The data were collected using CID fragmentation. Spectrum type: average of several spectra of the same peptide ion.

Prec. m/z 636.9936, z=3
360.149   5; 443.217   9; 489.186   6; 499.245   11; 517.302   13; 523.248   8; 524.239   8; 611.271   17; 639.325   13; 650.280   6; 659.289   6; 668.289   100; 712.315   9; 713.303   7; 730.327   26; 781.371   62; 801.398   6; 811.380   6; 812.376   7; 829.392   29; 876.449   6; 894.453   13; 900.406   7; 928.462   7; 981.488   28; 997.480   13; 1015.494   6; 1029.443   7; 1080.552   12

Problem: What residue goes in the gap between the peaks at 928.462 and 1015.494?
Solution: The gap comes to 87.032. The residue that fits is serine (S), residue mass 87.032.

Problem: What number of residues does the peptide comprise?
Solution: The peptide is 18 residues long.

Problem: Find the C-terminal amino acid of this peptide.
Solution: R, that is, arginine.

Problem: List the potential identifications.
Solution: SQQVTDAVVSILGSFDSR
Conf.: 0.99

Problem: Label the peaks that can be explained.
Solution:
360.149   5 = y3-17; 443.217   9 = b4; 489.186   6 = ?; 499.245   11 = ?; 517.302   13 = ?; 523.248   8 = ?; 524.239   8 = y4; 611.271   17 = y5; 639.325   13 = ?; 650.280   6 = y6-18; 659.289   6 = b6; 668.289   100 = y6; 712.315   9 = b7-18; 713.303   7 = b7-17; 730.327   26 = b7; 781.371   62 = y7; 801.398   6 = a8; 811.380   6 = b8-18; 812.376   7 = ?; 829.392   29 = b8; 876.449   6 = y8-18; 894.453   13 = y8; 900.406   7 = ?; 928.462   7 = b9; 981.488   28 = y9; 997.480   13 = b10-18; 1015.494   6 = b10; 1029.443   7 = ?; 1080.552   12 = y10

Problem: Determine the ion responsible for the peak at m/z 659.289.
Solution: m/z 659.289 is identified as b6, representing the first 6 residues (SQQVTD), charge 1+.

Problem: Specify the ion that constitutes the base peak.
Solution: The ion y6 accounts for m/z 668.289: the last 6 residues (GSFDSR), charge 1+.